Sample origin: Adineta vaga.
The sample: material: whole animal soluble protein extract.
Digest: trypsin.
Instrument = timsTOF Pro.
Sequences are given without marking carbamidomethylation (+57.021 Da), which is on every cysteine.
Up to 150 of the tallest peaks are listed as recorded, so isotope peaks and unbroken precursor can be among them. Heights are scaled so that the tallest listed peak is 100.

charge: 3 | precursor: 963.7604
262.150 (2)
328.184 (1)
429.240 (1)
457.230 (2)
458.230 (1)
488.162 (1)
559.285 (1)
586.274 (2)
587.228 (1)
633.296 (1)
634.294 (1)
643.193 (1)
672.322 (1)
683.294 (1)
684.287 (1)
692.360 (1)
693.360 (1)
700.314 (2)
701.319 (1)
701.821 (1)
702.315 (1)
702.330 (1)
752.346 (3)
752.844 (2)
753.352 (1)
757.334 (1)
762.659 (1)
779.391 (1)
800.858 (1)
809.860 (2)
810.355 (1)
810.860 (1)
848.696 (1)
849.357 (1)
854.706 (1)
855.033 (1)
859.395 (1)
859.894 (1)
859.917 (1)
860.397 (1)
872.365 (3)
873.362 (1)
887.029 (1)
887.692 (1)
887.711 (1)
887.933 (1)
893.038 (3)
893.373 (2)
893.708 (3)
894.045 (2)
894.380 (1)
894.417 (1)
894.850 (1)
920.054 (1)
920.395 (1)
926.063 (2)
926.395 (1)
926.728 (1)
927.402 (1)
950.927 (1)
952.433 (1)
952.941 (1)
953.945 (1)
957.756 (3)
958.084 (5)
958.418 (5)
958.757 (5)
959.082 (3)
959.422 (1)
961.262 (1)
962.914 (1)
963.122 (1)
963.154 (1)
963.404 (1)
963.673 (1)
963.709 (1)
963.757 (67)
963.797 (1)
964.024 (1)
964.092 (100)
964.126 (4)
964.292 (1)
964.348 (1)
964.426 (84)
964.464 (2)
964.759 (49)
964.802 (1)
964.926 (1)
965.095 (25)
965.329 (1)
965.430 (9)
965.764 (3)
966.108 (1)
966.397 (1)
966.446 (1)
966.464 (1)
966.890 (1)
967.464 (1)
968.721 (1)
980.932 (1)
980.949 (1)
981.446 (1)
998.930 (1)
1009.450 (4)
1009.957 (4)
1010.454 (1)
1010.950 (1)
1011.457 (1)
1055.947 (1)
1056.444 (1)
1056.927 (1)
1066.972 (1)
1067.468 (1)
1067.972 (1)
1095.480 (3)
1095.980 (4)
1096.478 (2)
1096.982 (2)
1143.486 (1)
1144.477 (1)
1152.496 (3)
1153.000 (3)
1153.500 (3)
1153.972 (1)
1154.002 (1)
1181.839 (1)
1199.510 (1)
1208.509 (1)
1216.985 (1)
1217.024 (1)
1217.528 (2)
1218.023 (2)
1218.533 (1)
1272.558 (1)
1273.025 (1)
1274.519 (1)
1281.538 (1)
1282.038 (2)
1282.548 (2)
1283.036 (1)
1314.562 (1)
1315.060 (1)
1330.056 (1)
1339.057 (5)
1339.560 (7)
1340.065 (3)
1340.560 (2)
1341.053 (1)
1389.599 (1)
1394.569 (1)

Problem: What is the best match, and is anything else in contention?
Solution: IVDEENGDGGWVDTHHYADSTVTESR
How sure: high
Runners-up: -

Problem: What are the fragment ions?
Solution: 262.150 y2 | 328.184 b3 | 457.230 b4 | 458.230 b4 isotope | 488.162 int(DEEN) | 586.274 b5 | 633.296 y11²⁺ | 672.322 a6 | 683.294 b6-NH3 | 692.360 y6 | 700.314 b6 | 701.319 b6 isotope | 752.346 y13²⁺ | 752.844 y13²⁺ isotope | 753.352 y13²⁺ 2nd isotope | 757.334 b7 | 779.391 y7 | 800.858 y14-H2O²⁺ | 809.860 y14²⁺ | 810.355 y14²⁺ isotope | 810.860 y14²⁺ 2nd isotope | 859.395 y15²⁺ | 859.894 y15²⁺ isotope | 860.397 y15²⁺ 2nd isotope | 872.365 b8 | 873.362 b8 isotope | 893.038 y24³⁺ | 893.373 y24³⁺ isotope | 893.708 y24³⁺ 2nd isotope | 894.045 y24³⁺ 3rd isotope | 894.417 y8 | 926.063 y25³⁺ | 926.395 y25³⁺ isotope | 926.728 y25³⁺ 2nd isotope | 952.433 y16²⁺ | 952.941 y16²⁺ isotope | 957.756 precursor-H2O³⁺ | 958.084 precursor-H2O³⁺ isotope | 958.418 precursor-H2O³⁺ 2nd isotope | 958.757 precursor-H2O³⁺ 3rd isotope | 963.757 precursor³⁺ | 964.092 precursor³⁺ isotope | 980.949 y17²⁺ | 981.446 y17²⁺ isotope | 1009.450 y18²⁺ | 1009.957 y18²⁺ isotope | 1010.454 y18²⁺ 2nd isotope | 1010.950 y18²⁺ 3rd isotope | 1055.947 b19²⁺ | 1066.972 y19²⁺ | 1067.468 y19²⁺ isotope | 1067.972 y19²⁺ 2nd isotope | 1095.480 y20²⁺ | 1095.980 y20²⁺ isotope | 1096.478 y20²⁺ 2nd isotope | 1096.982 y20²⁺ 3rd isotope | 1143.486 y21-H2O²⁺ | 1152.496 y21²⁺ | 1153.000 y21²⁺ isotope | 1153.500 y21²⁺ 2nd isotope | 1154.002 y21²⁺ 3rd isotope | 1199.510 b22²⁺ | 1208.509 y22-NH3²⁺ | 1217.024 y22²⁺ | 1217.528 y22²⁺ isotope | 1218.023 y22²⁺ 2nd isotope | 1218.533 y22²⁺ 3rd isotope | 1273.025 y23-NH3²⁺ | 1281.538 y23²⁺ | 1282.038 y23²⁺ isotope | 1282.548 y23²⁺ 2nd isotope | 1314.562 b24²⁺ | 1315.060 b24²⁺ isotope | 1330.056 y24-H2O²⁺ | 1339.057 y24²⁺ | 1339.560 y24²⁺ isotope | 1340.065 y24²⁺ 2nd isotope | 1340.560 y24²⁺ 3rd isotope